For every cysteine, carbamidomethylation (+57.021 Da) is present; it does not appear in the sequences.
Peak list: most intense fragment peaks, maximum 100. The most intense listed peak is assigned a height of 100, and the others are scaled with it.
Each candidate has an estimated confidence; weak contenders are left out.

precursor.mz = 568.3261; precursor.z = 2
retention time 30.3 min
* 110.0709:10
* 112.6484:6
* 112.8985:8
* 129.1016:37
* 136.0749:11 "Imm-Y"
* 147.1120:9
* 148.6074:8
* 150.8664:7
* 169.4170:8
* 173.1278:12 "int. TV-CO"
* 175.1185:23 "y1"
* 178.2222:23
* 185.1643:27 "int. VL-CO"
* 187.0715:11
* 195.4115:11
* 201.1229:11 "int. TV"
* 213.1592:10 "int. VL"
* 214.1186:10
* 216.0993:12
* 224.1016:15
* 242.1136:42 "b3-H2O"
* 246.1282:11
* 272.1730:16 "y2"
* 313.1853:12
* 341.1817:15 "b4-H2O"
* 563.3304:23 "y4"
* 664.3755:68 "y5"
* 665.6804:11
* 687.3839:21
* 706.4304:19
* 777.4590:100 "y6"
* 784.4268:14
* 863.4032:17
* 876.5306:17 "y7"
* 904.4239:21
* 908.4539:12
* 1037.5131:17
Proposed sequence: GTTVLTYKPR, probability 0.99
Modified residues: none | Formula: C51H86N14O15 | Calculated monoisotopic mass: 1134.6397 Da | Explained intensity: 53% | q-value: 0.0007 | From protein: Intermembrane lipid transfer protein VPS13D (VPS13D, Q5THJ4) | Protein's organism: Homo sapiens | Precursor neutral mass: 1134.638 Da

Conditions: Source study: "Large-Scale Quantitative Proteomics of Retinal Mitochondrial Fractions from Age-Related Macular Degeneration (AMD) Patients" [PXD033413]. The sample under study is from Homo sapiens. Experimental condition: material: retinal pigment epithelium, organelle-enriched fraction; clinical group: early AMD (Minnesota Grading System stage 2). The digesting enzyme was trypsin. The mass spectrometer used for acquisition was Orbitrap Fusion Lumos.